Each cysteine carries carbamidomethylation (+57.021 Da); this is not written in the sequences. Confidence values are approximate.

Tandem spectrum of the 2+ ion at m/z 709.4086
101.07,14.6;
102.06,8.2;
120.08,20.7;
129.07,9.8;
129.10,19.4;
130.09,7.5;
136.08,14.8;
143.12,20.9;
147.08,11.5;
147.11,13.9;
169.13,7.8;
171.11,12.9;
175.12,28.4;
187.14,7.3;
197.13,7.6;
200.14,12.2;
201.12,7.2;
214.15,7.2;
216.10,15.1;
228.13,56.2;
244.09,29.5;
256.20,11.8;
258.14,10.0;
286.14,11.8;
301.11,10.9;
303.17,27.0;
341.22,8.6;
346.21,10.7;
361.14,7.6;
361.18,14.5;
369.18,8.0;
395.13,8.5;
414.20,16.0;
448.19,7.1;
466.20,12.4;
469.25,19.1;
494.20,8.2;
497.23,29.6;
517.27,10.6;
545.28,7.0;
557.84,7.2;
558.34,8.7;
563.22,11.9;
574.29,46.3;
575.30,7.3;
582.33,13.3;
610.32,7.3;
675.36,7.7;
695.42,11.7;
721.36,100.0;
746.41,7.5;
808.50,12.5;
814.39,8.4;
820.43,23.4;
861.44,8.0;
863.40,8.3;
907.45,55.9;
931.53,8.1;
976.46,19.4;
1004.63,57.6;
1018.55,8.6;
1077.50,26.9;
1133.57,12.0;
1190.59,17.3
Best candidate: LGDQPVLLIGHQK
Confidence: 0.99
Molecular formula: C64H108N18O18
Calculated mass: 1416.8089 Da
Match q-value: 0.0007
Neutral mass: 1416.803 Da
Residues whose order the peaks leave open: L1-G2, P5-V6, G10-Q12
Peak identities: y9 = 1004.63, a2 = 143.12, y1-H2O = 129.10, y4 = 469.25, b4 = 414.20, imm Q = 101.07, y1 = 147.11, y5 = 582.33, b2 = 171.11, y7 = 808.50, b3 = 286.14, y6 = 695.42, GDQ internal = 301.11, a3 = 258.14, y10-NH3++ = 558.34, y1-NH3 = 130.09, b6 = 610.32

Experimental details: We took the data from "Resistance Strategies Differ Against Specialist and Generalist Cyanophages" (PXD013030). The sample: organism: Synechococcus; treatment: cyanophage infection. The digesting enzyme was trypsin. Instrument used: Q Exactive. Fragmentation used: HCD.